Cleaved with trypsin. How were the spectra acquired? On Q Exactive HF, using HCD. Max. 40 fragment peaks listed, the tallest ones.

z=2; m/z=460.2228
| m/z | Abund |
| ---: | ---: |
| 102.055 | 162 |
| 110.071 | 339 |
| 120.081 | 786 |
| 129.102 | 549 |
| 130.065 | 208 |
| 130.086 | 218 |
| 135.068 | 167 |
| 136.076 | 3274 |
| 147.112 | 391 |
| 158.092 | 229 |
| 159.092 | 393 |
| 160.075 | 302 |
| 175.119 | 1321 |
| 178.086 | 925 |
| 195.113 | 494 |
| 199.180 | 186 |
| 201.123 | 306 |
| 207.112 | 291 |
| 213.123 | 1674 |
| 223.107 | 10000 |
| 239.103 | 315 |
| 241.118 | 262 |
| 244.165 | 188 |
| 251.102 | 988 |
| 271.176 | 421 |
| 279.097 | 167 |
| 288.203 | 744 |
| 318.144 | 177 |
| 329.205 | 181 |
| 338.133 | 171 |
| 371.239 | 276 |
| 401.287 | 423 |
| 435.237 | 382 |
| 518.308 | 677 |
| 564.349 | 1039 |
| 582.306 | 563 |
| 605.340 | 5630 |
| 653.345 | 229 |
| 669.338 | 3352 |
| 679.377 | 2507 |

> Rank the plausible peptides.
SYSFM[Oxidation]LR (99%)

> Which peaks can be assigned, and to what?
imm(F) (120.081) | imm(Y) (136.076) | y1-NH3 (158.092) | y1 (175.119) | a2 (223.107) | b2 (251.102) | y2-NH3 (271.176) | y2 (288.203) | b3 (338.133) | y3-CH4SO (371.239) | y3 (435.237) | y4-CH4SO (518.308) | y4 (582.306) | y5-CH4SO (605.340) | y5 (669.338)

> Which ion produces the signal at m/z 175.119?
Ion: y1. m/z: 175.119. Corresponds to the last residue (R), charge 1+.

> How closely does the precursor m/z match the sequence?
Theory gives m/z 460.2207; the error is then +4.5 ppm.

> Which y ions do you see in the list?
y1, y2, y3, y4 and y5.